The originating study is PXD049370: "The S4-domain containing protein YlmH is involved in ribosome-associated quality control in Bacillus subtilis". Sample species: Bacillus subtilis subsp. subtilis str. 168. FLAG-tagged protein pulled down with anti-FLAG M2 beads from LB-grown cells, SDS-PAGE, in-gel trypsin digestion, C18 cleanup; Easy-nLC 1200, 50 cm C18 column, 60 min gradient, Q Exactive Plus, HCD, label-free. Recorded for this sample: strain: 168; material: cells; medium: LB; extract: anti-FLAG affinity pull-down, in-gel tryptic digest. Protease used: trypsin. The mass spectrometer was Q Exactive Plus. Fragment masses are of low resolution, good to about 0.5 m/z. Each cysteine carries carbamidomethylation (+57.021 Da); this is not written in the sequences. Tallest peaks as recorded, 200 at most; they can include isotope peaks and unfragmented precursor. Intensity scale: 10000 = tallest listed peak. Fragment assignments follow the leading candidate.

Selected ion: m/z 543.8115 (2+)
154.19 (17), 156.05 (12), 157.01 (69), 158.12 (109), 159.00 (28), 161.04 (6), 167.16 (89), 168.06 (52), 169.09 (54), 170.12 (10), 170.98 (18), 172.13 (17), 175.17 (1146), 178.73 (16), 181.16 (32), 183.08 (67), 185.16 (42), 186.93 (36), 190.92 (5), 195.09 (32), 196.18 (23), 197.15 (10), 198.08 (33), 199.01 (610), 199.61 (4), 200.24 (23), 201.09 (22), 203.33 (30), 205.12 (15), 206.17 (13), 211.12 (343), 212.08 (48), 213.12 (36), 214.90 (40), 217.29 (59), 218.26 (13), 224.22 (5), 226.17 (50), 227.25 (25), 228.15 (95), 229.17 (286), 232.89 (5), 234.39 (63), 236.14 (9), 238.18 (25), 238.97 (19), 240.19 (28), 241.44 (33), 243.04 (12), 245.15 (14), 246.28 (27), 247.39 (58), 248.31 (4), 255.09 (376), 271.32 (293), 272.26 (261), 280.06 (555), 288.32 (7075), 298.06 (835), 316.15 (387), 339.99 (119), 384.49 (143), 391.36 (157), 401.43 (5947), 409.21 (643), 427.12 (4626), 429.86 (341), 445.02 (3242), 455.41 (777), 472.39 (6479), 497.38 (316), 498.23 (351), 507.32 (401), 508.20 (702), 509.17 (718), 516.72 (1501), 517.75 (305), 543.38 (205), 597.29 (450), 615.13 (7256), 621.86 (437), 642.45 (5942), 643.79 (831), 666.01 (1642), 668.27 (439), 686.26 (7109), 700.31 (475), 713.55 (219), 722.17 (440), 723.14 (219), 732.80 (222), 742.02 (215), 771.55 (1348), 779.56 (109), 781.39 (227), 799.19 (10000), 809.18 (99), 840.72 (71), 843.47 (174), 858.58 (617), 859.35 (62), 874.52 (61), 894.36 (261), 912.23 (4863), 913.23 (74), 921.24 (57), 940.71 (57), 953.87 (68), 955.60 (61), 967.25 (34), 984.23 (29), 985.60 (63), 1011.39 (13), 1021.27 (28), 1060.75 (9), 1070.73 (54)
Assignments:
* 175.17 = y1
* 211.12 = b2-H2O
* 229.17 = b2
* 271.32 = y2-NH3
* 288.32 = y2
* 298.06 = b3-H2O
* 316.15 = b3
* 401.43 = y3
* 427.12 = b4-H2O
* 429.86 = y8(2+)
* 445.02 = b4
* 455.41 = y4-NH3
* 472.39 = y4
* 597.29 = b6-H2O
* 615.13 = b6
* 642.45 = y6
* 668.27 = b7-H2O
* 686.26 = b7
* 771.55 = y7
* 781.39 = b8-H2O
* 858.58 = y8
Peptide: [+27.9949]-LSSEVAAILR
Estimated confidence: 90%
Mods: formylation on the N-terminus; Mass error: +0.3 ppm; Share of listed intensity explained: 65%; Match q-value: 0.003; Protein match: Large ribosomal subunit protein uL13 (rplM, P70974); Position in protein: 29-38; Taxon: Bacillus subtilis